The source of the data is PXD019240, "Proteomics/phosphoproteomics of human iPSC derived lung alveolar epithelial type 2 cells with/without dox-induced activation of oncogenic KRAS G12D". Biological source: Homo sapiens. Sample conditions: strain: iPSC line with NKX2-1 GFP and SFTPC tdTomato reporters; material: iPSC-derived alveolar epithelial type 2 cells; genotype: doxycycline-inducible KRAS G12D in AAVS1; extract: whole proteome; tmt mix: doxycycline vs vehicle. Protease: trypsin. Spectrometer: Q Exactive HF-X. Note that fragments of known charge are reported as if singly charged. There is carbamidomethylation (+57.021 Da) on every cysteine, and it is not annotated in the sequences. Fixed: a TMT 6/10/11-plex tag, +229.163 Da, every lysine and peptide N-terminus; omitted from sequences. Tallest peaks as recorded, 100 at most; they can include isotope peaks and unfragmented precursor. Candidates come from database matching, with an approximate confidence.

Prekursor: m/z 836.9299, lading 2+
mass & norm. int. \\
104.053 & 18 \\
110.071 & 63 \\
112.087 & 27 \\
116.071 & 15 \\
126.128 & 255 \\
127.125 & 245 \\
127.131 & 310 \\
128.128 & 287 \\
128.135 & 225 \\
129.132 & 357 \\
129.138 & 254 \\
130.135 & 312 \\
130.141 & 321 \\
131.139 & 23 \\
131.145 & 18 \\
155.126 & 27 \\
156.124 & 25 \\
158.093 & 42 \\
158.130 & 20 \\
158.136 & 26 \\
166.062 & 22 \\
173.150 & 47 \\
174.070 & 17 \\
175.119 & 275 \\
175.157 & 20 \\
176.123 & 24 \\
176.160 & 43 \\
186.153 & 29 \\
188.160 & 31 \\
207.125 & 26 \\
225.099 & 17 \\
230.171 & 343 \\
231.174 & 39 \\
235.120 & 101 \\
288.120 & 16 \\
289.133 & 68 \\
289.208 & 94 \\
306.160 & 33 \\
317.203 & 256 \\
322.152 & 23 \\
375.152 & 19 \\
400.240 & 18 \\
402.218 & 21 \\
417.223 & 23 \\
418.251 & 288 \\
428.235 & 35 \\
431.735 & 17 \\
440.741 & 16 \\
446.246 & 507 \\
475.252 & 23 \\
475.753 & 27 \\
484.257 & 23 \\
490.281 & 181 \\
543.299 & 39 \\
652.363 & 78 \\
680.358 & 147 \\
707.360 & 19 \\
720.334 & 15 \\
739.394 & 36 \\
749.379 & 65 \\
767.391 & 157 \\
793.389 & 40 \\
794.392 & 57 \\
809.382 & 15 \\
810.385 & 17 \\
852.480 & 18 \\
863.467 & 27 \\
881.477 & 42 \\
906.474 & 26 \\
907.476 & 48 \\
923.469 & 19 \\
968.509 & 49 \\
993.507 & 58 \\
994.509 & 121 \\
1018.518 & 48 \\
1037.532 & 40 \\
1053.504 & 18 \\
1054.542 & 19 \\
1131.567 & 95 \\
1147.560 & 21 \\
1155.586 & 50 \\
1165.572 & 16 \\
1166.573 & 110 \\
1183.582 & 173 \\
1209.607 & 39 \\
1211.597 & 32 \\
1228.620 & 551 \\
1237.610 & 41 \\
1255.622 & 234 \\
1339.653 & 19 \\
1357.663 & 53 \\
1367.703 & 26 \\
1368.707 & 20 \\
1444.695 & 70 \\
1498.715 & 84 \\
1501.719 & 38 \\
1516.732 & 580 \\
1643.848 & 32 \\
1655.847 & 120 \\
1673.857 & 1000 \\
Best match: SEPHSLSSEALMR (0.99)
PTMs: only the fixed ones; Elemental formula: C67[13C]4H118N19[15N]O24S; Precursor error: -0.0 ppm; Cleavages seen: 11 of 12; Source protein: Diablo IAP-binding mitochondrial protein (DIABLO, Q9NR28); Position in protein: 63-75; Order taken from the database: A10-L11
Identified fragments: 175.12 -> y1, 306.16 -> y2, 490.28 -> y4, 793.39 -> y7, 906.47 -> y8, 993.51 -> y9, 317.20 -> b1, 446.25 -> b2, 543.30 -> b3, 680.36 -> b4, 767.39 -> b5, 440.74 -> b6^2, 484.26 -> b7^2, 1054.54 -> b8, 1183.58 -> b9, 1367.70 -> b11, 158.09 -> y1-NH3, 289.13 -> y2-NH3, 402.22 -> y3-NH3, 1209.61 -> y11-H2O, 428.24 -> b2-H2O, 749.38 -> b5-H2O, 431.74 -> b6-H2O^2, 475.25 -> b7-H2O^2, 1165.57 -> b9-H2O, 289.21 -> a1, 418.25 -> a2, 652.36 -> a4, 739.39 -> a5, 1155.59 -> a9, 288.12 -> SEA internal, 322.15 -> PHS internal, 375.15 -> SSEA internal, 104.05 -> imm M, 110.07 -> imm H, 112.09 -> imm R-NH3, 230.17 -> cleaved tag, 126.13 -> reporter ion, 127.13 -> reporter ion, 127.13 -> reporter ion, 128.13 -> reporter ion, 128.14 -> reporter ion, 129.13 -> reporter ion, 129.14 -> reporter ion, 130.14 -> reporter ion, 130.14 -> reporter ion, 131.14 -> reporter ion, 131.15 -> reporter ion, 176.12 -> y1 M+1, 231.17 -> cleaved tag M+1, 475.75 -> b7-H2O^2 M+1, 1368.71 -> b11 M+1